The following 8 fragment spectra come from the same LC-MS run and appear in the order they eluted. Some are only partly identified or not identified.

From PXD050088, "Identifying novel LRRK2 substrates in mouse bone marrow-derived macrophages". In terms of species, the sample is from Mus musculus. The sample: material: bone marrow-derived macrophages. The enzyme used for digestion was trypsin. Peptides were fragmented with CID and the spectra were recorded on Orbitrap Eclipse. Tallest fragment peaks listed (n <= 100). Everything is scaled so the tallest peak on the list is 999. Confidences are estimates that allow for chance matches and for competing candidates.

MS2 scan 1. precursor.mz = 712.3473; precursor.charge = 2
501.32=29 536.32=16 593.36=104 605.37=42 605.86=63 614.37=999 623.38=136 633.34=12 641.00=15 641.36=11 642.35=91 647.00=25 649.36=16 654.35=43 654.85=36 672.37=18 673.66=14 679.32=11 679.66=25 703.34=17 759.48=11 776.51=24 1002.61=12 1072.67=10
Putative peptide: [+304.2071]-GLQRS[+79.9663]RS[+79.9663]R
Confidence: uncertain
Runners-up: none in contention
Explained peaks: 759.48 (b4) | 703.34 (precursor-H2O++)

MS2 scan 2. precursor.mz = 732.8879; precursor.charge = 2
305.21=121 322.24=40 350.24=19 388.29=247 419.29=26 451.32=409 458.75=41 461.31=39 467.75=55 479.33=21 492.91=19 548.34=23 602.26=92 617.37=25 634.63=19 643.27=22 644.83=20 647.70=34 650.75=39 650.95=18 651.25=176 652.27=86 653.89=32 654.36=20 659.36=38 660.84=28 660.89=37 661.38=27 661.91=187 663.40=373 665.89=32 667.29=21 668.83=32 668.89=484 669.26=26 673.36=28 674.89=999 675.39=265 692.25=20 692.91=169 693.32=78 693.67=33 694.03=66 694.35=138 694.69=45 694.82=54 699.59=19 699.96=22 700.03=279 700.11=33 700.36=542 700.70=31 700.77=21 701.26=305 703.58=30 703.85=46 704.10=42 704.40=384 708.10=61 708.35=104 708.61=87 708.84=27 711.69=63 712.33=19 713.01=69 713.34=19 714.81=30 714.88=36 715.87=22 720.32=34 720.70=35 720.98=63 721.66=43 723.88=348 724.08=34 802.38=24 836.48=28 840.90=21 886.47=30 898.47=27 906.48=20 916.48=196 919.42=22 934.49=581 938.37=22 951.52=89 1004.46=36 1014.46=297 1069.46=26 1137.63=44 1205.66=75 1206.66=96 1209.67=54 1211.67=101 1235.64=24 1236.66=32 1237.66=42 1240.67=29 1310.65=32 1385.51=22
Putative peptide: [+304.2071]-RSSS[+79.9663]PDK[+304.2071]
Confidence: favoured
Runners-up: [+304.2071]-RSS[+79.9663]SPDK[+304.2071] [outside chance]; [+304.2071]-RS[+79.9663]SSPDK[+304.2071] [outside chance]
These differ only in where the modification sits.
Explained peaks (top candidate): 451.32 (y1 +K[+304.2071]) | 663.40 (y3 +PD) | 1004.46 (y6 +SSS[+79.9663]) | 461.31 (b1 +[+304.2071]-R) | 548.34 (b2 +S) | 802.38 (b4 +SS[+79.9663]) | 1014.46 (b6 +PD) | 906.48 (y6-H3PO4) | 617.37 (b3-H2O) | 704.40 (b4-H3PO4) | 916.48 (b6-H3PO4) | 458.75 (b6-H3PO4++) | 723.88 (precursor-H2O++) | 305.21 (intact tag)

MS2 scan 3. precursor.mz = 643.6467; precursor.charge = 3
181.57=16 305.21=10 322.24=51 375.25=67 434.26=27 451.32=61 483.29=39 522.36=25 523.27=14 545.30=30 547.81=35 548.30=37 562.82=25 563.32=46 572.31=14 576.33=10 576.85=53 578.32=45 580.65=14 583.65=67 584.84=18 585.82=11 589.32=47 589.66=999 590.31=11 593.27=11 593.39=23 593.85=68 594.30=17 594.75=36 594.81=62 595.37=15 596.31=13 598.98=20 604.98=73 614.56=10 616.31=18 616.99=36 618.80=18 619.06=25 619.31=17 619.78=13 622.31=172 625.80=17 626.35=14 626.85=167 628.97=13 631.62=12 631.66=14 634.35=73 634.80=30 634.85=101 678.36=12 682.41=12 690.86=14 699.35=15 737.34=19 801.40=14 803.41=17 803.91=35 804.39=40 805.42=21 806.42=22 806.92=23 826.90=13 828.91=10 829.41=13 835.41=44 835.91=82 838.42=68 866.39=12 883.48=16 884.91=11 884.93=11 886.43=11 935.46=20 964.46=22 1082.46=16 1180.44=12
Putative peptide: [+304.2071]-ES[+79.9663]M[+15.9949]SETDRAAK[+304.2071]
Confidence: uncertain
Runners-up: [+304.2071]-ESM[+15.9949]S[+79.9663]ETDRAAK[+304.2071] [outside chance]
These differ only in where the modification sits.
Protein's organism: Mus musculus
Explained peaks (top candidate): 451.32 (y1 +K[+304.2071]) | 522.36 (y2 +A) | 593.39 (y3 +A) | 375.25 (y4++ +R) | 483.29 (y6++ +TD) | 547.81 (y7++ +E) | 434.26 (b1 +[+304.2071]-E) | 1180.44 (b7) | 699.35 (y10-H3PO4++) | 737.34 (b4-H3PO4) | 866.39 (b5-H3PO4) | 1082.46 (b7-H3PO4) | 619.78 (b8-H3PO4++) | 622.31 (precursor-CH4SO+++) | 305.21 (intact tag)

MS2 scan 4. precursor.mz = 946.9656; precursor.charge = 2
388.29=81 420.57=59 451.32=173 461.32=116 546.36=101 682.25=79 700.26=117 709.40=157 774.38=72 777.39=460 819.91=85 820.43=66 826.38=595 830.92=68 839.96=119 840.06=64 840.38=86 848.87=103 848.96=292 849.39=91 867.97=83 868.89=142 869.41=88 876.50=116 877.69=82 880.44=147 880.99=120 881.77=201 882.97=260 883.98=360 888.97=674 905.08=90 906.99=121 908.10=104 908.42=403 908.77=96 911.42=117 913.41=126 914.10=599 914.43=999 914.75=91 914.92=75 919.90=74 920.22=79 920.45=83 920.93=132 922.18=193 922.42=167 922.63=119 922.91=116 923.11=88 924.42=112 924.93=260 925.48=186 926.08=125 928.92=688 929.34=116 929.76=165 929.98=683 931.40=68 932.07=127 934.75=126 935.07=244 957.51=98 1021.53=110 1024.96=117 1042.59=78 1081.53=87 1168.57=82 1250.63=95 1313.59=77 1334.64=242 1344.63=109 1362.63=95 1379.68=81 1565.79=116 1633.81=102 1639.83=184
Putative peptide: [+304.2071]-RPS[+79.9663]SGGEEEEK[+304.2071]
Confidence: favoured
Runners-up: [+304.2071]-RPSS[+79.9663]GGEEEEK[+304.2071] [outside chance]
These differ only in where the modification sits.
Protein's organism: Mus musculus
Explained peaks (top candidate): 451.32 (y1 +K[+304.2071]) | 709.40 (y3 +EE) | 1081.53 (y7) | 1168.57 (y8 +S) | 461.32 (b1 +[+304.2071]-R) | 869.41 (b5) | 1313.59 (b9) | 820.43 (y4-H2O) | 1334.64 (y10-H3PO4) | 908.42 (b6-H2O) | 957.51 (b7-H3PO4) | 1344.63 (b10-H3PO4)

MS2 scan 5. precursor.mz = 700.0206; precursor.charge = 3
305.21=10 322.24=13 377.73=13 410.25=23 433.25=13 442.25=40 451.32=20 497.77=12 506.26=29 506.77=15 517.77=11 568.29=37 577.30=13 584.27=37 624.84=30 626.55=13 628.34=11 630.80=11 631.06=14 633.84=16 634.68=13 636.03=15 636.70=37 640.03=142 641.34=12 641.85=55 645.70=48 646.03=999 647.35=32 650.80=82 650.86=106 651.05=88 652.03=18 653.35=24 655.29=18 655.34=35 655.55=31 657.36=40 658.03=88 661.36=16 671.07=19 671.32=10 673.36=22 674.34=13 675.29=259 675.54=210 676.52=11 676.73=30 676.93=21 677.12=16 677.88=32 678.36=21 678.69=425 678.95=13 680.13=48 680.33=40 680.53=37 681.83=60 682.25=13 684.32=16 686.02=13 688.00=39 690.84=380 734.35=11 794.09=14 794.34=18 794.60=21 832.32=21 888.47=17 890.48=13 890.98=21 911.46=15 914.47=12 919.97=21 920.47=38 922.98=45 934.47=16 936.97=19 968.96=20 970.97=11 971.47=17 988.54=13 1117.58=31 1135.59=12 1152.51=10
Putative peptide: [+304.2071]-ERIS[+79.9663]SEEERM[+15.9949]K[+304.2071]
Confidence: uncertain
Runners-up: [+304.2071]-ERISS[+79.9663]EEERM[+15.9949]K[+304.2071] [uncertain]
These differ only in where the modification sits.
Protein's organism: Mus musculus
Explained peaks (top candidate): 451.32 (y1 +K[+304.2071]) | 377.73 (y3++ +RM[+15.9949]) | 442.25 (y4++ +E) | 506.77 (y5++ +E) | 410.25 (y4-CH4SO++) | 433.25 (y4-H2O++) | 497.77 (y5-H2O++) | 988.54 (b6-H3PO4) | 1117.58 (b7-H3PO4) | 678.69 (precursor-CH4SO+++) | 305.21 (intact tag)

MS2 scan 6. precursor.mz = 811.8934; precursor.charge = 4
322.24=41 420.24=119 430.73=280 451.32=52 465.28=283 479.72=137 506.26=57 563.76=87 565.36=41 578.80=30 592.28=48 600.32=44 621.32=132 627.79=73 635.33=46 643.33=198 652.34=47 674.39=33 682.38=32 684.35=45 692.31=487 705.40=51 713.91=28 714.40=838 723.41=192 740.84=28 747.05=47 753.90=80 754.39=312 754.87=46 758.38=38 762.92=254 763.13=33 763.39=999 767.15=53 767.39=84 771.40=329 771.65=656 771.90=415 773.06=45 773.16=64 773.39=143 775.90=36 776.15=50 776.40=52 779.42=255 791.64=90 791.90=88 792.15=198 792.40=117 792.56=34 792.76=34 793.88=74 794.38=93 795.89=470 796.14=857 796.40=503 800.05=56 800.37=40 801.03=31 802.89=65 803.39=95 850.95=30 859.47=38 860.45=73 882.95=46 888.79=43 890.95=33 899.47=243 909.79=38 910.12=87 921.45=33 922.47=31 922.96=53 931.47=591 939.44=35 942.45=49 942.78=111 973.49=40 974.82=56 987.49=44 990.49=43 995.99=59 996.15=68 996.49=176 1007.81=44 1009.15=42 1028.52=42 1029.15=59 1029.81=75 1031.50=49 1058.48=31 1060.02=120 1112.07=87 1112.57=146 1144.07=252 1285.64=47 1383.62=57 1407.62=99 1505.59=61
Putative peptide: [+304.2071]-DSGARS[+79.9663]PAGAEPPSAAAPSGREM[+15.9949]ENK[+304.2071]
Confidence: probable
Runners-up: none in contention
Protein's organism: Mus musculus
Order taken from the database: S2-A4, R5-S6, P7-A8, P13-A17, P18-E24
Explained peaks: 451.32 (y1 +K[+304.2071]) | 565.36 (y2 +N) | 684.35 (y9++) | 882.95 (y14++) | 931.47 (y15++ +P) | 621.32 (y15+++) | 995.99 (y16++ +E) | 1060.02 (y18++ +GA) | 1144.07 (y20++ +PA) | 942.45 (y25+++) | 420.24 (b1 +[+304.2071]-D) | 635.33 (b4 +SGA) | 479.72 (b6++ +RS[+79.9663]) | 563.76 (b8++ +PA) | 592.28 (b9++ +G) | 627.79 (b10++ +A) | 1383.62 (b11 +E) | 692.31 (b11++) | 740.84 (b12++ +P) | 939.44 (b17++) | 850.95 (y14-CH4SO++) | 899.47 (y15-CH4SO++) | 922.47 (y15-H2O++) | 922.96 (y15-NH3++) | 987.49 (y16-NH3++) | 1112.07 (y20-CH4SO++) | 860.45 (b6-H3PO4) | 430.73 (b6-H3PO4++) | 578.80 (b10-H3PO4++) | 1285.64 (b11-H3PO4) | 643.33 (b11-H3PO4++) | 795.89 (precursor-CH4SO++++) | 796.14 (precursor-CH4SO++++ 13C) | 796.40 (precursor-CH4SO++++ 13C2) | 942.78 (y25+++ 13C) | 1112.57 (y20-CH4SO++ 13C)

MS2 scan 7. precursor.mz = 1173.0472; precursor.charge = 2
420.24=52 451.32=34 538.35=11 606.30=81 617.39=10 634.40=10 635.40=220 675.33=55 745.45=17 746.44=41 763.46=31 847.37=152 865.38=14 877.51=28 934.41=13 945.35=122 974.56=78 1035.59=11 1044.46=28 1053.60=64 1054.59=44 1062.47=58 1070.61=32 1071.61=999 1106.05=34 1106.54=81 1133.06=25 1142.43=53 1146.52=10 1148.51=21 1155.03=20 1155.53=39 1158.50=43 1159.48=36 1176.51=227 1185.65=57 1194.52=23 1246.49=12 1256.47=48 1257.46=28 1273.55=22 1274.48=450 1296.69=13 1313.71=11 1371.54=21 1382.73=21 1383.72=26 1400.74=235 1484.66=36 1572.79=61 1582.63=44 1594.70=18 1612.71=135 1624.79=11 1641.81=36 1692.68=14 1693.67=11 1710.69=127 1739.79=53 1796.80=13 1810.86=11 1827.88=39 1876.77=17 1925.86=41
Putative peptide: [+304.2071]-DADS[+79.9663]GDSQNPPNQPSK[+304.2071]
Confidence: secure
Runners-up: none in contention
Order taken from the database: A2-D3, G5-D6
Explained peaks: 451.32 (y1 +K[+304.2071]) | 538.35 (y2 +S) | 635.40 (y3 +P) | 763.46 (y4 +Q) | 877.51 (y5 +N) | 974.56 (y6 +P) | 1071.61 (y7 +P) | 1185.65 (y8 +N) | 1313.71 (y9 +Q) | 1400.74 (y10 +S) | 1572.79 (y12 +GD) | 1739.79 (y13 +S[+79.9663]) | 1925.86 (y15 +AD) | 420.24 (b1 +[+304.2071]-D) | 606.30 (b3 +AD) | 945.35 (b6 +S[+79.9663]GD) | 1274.48 (b9 +SQN) | 1371.54 (b10 +P) | 1582.63 (b12 +PN) | 1710.69 (b13 +Q) | 617.39 (y3-H2O) | 745.45 (y4-H2O) | 746.44 (y4-NH3) | 1053.60 (y7-H2O) | 1054.59 (y7-NH3) | 1296.69 (y9-NH3) | 1382.73 (y10-H2O) | 1383.72 (y10-NH3) | 1641.81 (y13-H3PO4) | 1827.88 (y15-H3PO4) | 675.33 (b4-H3PO4) | 847.37 (b6-H3PO4) | 934.41 (b7-H3PO4) | 1062.47 (b8-H3PO4) | 1142.43 (b8-H2O) | 1176.51 (b9-H3PO4) | 1256.47 (b9-H2O) | 1257.46 (b9-NH3) | 1273.55 (b10-H3PO4) | 1484.66 (b12-H3PO4) | 1612.71 (b13-H3PO4) | 1692.68 (b13-H2O) | 1693.67 (b13-NH3) | 1796.80 (b15-H3PO4) | 1876.77 (b15-H2O) | 1246.49 (a9)

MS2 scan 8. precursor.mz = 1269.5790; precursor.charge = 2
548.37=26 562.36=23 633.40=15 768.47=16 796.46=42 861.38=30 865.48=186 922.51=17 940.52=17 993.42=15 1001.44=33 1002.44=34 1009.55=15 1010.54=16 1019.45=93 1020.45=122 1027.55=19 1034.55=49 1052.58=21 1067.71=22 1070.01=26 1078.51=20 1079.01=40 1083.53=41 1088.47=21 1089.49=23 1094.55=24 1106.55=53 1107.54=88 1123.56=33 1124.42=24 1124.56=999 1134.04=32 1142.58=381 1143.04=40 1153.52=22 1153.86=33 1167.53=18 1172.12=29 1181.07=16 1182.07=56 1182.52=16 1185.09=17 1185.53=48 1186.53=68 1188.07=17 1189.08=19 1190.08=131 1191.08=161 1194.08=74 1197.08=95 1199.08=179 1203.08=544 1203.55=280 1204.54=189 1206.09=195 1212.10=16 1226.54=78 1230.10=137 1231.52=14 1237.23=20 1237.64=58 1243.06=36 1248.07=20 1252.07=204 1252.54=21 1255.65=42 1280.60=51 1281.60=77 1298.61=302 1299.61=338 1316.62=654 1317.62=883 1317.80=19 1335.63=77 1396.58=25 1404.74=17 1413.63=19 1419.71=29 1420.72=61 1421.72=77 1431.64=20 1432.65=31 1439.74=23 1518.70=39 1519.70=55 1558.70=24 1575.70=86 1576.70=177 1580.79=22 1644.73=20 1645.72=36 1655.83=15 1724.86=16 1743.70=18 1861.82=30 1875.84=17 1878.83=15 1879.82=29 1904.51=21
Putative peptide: [+304.2071]-TRAYS[+79.9663]GSDLPSGTGSGGGGADGAR
Confidence: favoured
Runners-up: [+304.2071]-TRAYSGSDLPS[+79.9663]GTGSGGGGADGAR [outside chance]
These differ only in where the modification sits.
Protein's organism: Mus musculus
Explained peaks (top candidate): 861.38 (y11) | 1019.45 (y13 +GT) | 1203.55 (y15 +PS) | 1316.62 (y16 +L) | 1431.64 (y17 +D) | 1518.70 (y18 +S) | 1575.70 (y19 +G) | 562.36 (b2 +[+304.2071]-TR) | 633.40 (b3 +A) | 796.46 (b4 +Y) | 1335.63 (b9) | 1519.70 (b11 +PS) | 1576.70 (b12 +G) | 1878.83 (b16) | 1182.52 (b23++) | 1001.44 (y13-H2O) | 1002.44 (y13-NH3) | 1088.47 (y14-H2O) | 1185.53 (y15-H2O) | 1186.53 (y15-NH3) | 1298.61 (y16-H2O) | 1299.61 (y16-NH3) | 1413.63 (y17-H2O) | 1644.73 (y20-H3PO4) | 865.48 (b5-H3PO4) | 922.51 (b6-H3PO4) | 1009.55 (b7-H3PO4) | 1089.49 (b7-H2O) | 1124.56 (b8-H3PO4) | 1204.54 (b8-H2O) | 1237.64 (b9-H3PO4) | 1317.62 (b9-H2O) | 1421.72 (b11-H3PO4) | 1558.70 (b12-H2O) | 1861.82 (b16-NH3) | 768.47 (a4) | 1432.65 (y17 13C) | 1645.72 (y20-H3PO4 13C)